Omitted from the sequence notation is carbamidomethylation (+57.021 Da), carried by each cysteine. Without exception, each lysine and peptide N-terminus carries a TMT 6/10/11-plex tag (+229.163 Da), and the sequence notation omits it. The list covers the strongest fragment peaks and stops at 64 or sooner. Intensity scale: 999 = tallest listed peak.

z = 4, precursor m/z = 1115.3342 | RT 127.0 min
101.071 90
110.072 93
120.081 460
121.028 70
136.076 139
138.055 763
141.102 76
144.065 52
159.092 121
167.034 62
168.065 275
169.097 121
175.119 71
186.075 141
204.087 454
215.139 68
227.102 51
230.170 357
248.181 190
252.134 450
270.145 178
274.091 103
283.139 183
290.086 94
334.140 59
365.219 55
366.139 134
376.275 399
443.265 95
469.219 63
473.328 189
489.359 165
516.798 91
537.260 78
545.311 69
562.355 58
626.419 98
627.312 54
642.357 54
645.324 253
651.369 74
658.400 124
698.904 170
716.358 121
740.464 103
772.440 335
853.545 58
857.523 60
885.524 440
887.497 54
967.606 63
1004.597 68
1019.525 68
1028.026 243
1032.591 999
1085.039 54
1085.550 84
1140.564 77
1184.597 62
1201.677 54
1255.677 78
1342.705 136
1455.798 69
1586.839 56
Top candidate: VDTINLFPATLFDALMVAQNPGQWMLSCQNLNHLK
Probability: 99%
Also possible: none in contention
Formula: C195[13C]8H319N49[15N]2O55S3; Share of listed intensity explained: 62%; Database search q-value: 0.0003; Protein match: ferroxidase (CP, A0A3Q1NJB1)
Explained peaks: 376.275 (y1); 489.359 (y2); 626.419 (y3); 740.464 (y4); 853.545 (y5); 1255.677 (y8); 1342.705 (y9); 1455.798 (y10); 1586.839 (y11); 1028.026 (y15^2+); 1085.039 (y16^2+); 1184.597 (y18^2+); 545.311 (b3); 658.400 (b4); 772.440 (b5); 885.524 (b6); 1032.591 (b7); 1140.564 (y17-17^2+); 857.523 (a6); 1004.597 (a7); 141.102 (internal PA-28); 169.097 (internal PA); 215.139 (internal TI); 252.134 (internal PAT-18); 270.145 (internal PAT); 283.139 (internal PGQ); 334.140 (internal FDA); 469.219 (internal PGQW); 645.324 (internal PATLFD); 101.071 (immonium Q); 110.072 (immonium H); 120.081 (immonium F); 159.092 (immonium W); 230.170 (tag ion); 1085.550 (y16^2+ iso1)

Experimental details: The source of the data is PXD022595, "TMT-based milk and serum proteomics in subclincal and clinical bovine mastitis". Sample source (organism): Bos taurus. The protease used was trypsin. Note that the instrument was Q Exactive.